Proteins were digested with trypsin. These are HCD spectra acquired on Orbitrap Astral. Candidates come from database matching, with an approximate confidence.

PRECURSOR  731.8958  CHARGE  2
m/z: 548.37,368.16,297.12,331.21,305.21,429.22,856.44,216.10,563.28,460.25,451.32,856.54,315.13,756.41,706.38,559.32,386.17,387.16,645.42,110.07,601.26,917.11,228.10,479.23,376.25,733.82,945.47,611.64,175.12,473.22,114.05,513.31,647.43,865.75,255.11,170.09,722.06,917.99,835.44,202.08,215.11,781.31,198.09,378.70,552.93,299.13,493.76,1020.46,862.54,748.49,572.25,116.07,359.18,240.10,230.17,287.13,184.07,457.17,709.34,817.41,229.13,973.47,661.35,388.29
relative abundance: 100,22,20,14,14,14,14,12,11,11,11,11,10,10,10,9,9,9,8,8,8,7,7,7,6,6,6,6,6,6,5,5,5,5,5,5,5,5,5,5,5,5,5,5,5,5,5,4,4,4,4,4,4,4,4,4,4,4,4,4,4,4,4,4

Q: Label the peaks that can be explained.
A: 451.32 is y1 | 548.37 is y2 | 647.43 is y3 | 748.49 is y4 | 114.05 is b1 | 228.10 is b2 | 315.13 is b3 | 386.17 is b4 | 601.26 is b6 | 297.12 is b3-H2O | 368.16 is b4-H2O | 287.13 is a3 | 387.16 is internal-NSAN | 305.21 is intact tag

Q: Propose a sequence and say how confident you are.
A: [Acetyl]-ANSANTNTVPK[TMTpro] [99%]

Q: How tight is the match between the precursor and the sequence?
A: The theoretical value, m/z 731.8947, yields a relative error of +1.5 ppm.

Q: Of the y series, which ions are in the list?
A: y1, y2, y3 and y4.